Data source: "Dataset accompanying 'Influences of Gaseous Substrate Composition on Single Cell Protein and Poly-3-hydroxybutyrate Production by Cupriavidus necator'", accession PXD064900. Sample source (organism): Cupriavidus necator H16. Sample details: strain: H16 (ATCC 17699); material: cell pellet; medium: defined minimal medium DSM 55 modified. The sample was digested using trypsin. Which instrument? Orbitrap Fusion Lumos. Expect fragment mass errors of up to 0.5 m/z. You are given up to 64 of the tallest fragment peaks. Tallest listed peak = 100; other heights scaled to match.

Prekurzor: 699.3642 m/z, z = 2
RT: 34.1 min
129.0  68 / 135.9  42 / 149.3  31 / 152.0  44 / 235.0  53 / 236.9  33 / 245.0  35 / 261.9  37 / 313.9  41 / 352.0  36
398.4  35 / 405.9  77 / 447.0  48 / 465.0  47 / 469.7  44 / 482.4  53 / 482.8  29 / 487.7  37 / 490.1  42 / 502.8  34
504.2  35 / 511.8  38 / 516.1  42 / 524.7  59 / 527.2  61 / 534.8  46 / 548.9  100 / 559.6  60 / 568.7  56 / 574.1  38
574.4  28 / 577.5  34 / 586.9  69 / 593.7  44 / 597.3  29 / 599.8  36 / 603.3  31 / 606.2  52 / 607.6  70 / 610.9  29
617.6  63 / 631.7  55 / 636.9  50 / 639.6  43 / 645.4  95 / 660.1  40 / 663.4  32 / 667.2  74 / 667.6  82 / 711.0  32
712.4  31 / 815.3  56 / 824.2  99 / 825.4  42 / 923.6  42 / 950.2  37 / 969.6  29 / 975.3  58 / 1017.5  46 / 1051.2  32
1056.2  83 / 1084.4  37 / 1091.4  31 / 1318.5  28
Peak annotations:
* 824.2 = y8
* 923.6 = y9
* 599.8 = y11^2
* 574.4 = b5
* 645.4 = b6
* 135.9 = imm. Y
* 825.4 = y8 iso1
Top candidate: KAM[Oxidation]QVAYTATAAR (prob. 0.90)
Modifications: oxidation on M3 | Chemical formula: C59H100N18O19S | Calculated mass: 1396.7133 Da | Error: +0.4 ppm | Intensity explained: 13% | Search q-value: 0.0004 | Precursor neutral mass: 1396.714 Da | Residues whose order the peaks leave open: K1-A2, M3-Q4, Y7-R13